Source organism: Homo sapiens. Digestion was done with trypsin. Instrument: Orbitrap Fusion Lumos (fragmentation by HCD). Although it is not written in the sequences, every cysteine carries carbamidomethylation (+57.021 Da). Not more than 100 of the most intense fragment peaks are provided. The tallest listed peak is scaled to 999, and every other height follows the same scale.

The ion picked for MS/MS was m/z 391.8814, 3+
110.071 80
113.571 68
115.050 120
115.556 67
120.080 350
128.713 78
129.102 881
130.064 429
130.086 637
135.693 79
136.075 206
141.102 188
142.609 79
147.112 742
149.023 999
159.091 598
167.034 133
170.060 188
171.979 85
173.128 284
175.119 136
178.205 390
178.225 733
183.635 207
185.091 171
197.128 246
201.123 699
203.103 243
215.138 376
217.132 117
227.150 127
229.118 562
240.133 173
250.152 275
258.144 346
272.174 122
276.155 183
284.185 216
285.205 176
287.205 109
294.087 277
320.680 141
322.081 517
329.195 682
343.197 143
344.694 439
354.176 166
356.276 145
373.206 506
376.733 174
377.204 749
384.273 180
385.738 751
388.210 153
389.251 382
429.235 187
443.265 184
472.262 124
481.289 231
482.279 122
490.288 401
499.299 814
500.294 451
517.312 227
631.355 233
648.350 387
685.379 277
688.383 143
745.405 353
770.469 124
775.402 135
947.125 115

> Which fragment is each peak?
[(129.102, "y1-H2O"), (130.086, "y1-NH3"), (147.112, "y1"), (201.123, "a2"), (229.118, "b2"), (373.206, "y5^2"), (389.251, "y2"), (429.235, "b4"), (517.312, "y3"), (648.350, "y4"), (745.405, "y5")]

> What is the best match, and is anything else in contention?
VELSPMQK[+114.0429]K - 0.99
Probable co-eluting peptide: RKVDWLTEK/3 at m/z 392.22, with y2 276.155, b2 285.205, y3 377.204, b3 384.273, y4 490.288, b4 499.299, b5 685.379